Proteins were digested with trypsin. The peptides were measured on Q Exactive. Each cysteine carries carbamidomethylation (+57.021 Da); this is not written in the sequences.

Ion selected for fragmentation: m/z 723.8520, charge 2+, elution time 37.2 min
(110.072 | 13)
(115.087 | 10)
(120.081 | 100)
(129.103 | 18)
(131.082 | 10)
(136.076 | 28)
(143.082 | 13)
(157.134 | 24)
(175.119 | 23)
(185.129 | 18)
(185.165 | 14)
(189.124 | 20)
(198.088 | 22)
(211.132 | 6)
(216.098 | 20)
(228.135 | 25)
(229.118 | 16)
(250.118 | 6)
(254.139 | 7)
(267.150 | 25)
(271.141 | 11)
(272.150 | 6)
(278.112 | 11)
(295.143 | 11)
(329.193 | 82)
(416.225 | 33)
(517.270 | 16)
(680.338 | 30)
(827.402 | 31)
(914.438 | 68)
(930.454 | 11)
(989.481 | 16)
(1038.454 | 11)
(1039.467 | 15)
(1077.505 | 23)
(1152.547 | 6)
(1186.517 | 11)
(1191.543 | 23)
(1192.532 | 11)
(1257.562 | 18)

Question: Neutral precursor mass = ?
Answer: First m/z − 1.00728, then × 2: 1445.689 Da.

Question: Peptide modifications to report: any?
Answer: Modifications to report: none.

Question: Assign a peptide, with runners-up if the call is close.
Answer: AALNYSFYTPSGR
Probability correct: 99%
Not ruled out: none

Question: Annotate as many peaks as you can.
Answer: a2 = 115.09 | Imm-F = 120.08 | Imm-Y = 136.08 | b2 = 143.08 | AL-CO internal = 157.13 | y1 = 175.12 | AL internal = 185.13 | LN internal = 228.14 | NY-CO internal = 250.12 | NY internal = 278.11 | y4 = 416.23 | y5 = 517.27 | y6 = 680.34 | y7 = 827.40 | y8 = 914.44 | y9 = 1077.51 | y10 = 1191.54

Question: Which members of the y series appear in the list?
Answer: y1, y4, y5, y6, y7, y8, y9 and y10.

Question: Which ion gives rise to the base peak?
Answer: The ion Imm-F gives the peak at m/z 120.081; it corresponds to the immonium ion of phenylalanine.